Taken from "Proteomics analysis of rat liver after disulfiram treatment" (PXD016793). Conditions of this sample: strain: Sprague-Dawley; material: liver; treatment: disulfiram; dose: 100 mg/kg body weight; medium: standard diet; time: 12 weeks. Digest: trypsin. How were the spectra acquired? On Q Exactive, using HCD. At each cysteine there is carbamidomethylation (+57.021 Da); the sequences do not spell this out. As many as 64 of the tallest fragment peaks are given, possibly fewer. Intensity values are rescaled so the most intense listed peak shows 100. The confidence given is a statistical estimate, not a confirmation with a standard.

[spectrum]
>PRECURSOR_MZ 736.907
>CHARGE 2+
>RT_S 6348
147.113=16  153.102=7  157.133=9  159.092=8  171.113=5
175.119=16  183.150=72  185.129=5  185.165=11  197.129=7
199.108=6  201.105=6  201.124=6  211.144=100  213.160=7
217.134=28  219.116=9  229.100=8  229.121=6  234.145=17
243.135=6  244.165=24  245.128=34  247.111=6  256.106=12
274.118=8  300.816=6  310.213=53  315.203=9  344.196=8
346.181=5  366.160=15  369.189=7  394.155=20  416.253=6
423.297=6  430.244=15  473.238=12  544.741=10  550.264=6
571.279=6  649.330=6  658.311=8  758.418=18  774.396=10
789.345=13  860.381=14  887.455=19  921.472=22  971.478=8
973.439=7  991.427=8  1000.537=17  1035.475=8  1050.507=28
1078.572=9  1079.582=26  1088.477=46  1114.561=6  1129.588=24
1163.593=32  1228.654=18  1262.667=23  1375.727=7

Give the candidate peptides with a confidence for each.
PLVIEFTEQTAPK
Assignment confidence: 99%
Alternative assignments: none close

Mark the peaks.
y1	147.113
a2	183.150
int LV-CO	185.165
b2	211.144
int LV	213.160
int IE	243.135
y2	244.165
b3	310.213
y3	315.203
y4	416.253
b4	423.297
y7	774.396
y8	921.472
y9	1050.507
y10	1163.593
y11	1262.667